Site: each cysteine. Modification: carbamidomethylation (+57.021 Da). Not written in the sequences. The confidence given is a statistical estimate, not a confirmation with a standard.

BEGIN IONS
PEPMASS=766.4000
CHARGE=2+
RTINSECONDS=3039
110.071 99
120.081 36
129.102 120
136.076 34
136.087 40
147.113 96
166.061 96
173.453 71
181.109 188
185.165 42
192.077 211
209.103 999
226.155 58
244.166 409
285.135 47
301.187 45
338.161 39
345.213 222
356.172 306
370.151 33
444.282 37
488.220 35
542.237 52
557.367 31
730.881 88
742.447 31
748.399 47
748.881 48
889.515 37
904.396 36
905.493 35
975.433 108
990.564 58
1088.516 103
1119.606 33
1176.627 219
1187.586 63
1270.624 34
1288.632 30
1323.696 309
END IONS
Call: AHFGETFNALVTPK
Certainty: 99%
Molecular formula: C71H106N18O20; Calculated monoisotopic mass: 1530.7831 Da; Precursor mass error: +1.5 ppm; Bond coverage: 13 of 13; Protein: Dynamin-like domain-containing protein (SMUL_0553, A0AA86DXA7); Location: 274-287; Protein's organism: Sulfurospirillum multivorans; Order not fixed by the main ion series: none
Peak annotations:
mz,ion
209.103,b2
244.166,y2
1323.696,y12
356.172,b3
345.213,y3
1176.627,y11
181.109,a2
129.102,y1-H2O
975.433,b9
1088.516,b10
110.071,H immonium
147.113,y1
730.881,y13++
1187.586,b11
990.564,y9
226.155,y2-H2O
542.237,b5
285.135,HF internal
338.161,b3-H2O
444.282,y4
889.515,y8
120.081,F immonium
904.396,b8
488.220,b9++
1270.624,b12-H2O
1119.606,y10
557.367,y5
742.447,y7
1288.632,b12

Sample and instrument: The study's record names Sulfurospirillum multivorans and Sulfurospirillum cavolei NBRC 109482. Sample conditions: material: cells; extract: crude extract, short SDS gel cleanup. Proteolysis was carried out with trypsin. MS/MS on Orbitrap Fusion, fragmentation by HCD.